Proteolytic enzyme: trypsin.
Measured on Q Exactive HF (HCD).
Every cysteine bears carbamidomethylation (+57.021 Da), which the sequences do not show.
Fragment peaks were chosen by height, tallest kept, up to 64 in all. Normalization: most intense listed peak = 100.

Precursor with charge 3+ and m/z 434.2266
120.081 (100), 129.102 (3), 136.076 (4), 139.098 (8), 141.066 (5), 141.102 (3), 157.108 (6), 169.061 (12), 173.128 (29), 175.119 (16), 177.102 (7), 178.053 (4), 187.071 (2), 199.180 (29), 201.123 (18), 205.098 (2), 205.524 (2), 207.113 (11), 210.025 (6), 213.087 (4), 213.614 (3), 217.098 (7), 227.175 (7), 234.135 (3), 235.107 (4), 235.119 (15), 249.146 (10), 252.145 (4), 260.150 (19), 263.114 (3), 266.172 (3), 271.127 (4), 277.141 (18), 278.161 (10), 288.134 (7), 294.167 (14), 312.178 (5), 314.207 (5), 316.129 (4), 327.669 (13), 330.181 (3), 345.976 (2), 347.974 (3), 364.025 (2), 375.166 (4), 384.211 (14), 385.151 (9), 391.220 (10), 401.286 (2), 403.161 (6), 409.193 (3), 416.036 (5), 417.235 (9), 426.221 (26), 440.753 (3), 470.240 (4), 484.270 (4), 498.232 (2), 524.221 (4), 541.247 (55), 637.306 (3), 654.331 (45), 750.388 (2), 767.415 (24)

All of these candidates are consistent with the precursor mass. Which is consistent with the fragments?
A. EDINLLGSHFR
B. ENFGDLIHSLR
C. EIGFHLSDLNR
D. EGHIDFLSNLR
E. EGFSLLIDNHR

E
Compare the matched b and y ions: 1 for A, 1 for B, 1 for C, 2 for D and 13 for E.

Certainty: confident, 99%
Ion assignments:
ion	m/z
y1	175.119
y2	312.178
y3	426.221
y3++	213.614
y4	541.247
y4++	271.127
y5	654.331
y5++	327.669
y6	767.415
y6++	384.211
y7++	440.753
y8++	484.270
b2	187.071
y1-H2O	157.108
y2-H2O	294.167
y3-NH3	409.193
y4-NH3	524.221
y5-NH3	637.306
y6-NH3	750.388
b2-H2O	169.061
b3-H2O	316.129
b4-H2O	403.161
internal SL-CO	173.128
internal GF-CO	177.102
internal LL-CO	199.180
internal SL	201.123
internal GF	205.098
internal FS-CO	207.113
internal FS-H2O	217.098
internal LL	227.175
internal FS	235.107
internal SLL	314.207
immonium F	120.081